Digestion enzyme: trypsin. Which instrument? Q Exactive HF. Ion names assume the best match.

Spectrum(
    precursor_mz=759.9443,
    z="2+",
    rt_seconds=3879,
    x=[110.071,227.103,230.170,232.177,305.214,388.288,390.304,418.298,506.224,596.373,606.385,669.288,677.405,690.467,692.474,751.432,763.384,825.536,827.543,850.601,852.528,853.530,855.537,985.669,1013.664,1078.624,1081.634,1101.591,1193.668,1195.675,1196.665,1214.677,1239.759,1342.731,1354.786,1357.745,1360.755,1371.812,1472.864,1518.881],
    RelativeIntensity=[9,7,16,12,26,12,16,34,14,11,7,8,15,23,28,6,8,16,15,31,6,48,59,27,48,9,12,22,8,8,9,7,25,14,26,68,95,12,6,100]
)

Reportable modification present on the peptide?
Yes, it is modified: a TMTpro tag on the N-terminus and a TMTpro tag on K2.

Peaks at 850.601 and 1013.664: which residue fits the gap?
The observed gap, 163.063, agrees with the residue mass of tyrosine (Y), 163.063.

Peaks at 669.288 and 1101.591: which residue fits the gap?
With a residue mass of 432.302, lysine (K) with a TMTpro tag matches the gap of 432.303.

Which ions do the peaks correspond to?
- prec, 1518.88
- b3, 1013.66
- b1, 418.30
- b2, 850.60
- a3, 985.67
- intact tag, 305.21
- b5, 1239.76
- y6, 1101.59
- a1, 390.30
- b6++, 677.41
- y4, 506.22
- y5, 669.29
- prec-NH3++, 751.43

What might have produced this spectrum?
{"[TMTpro]-IK[TMTpro]YPENF": "almost certain, 98%"}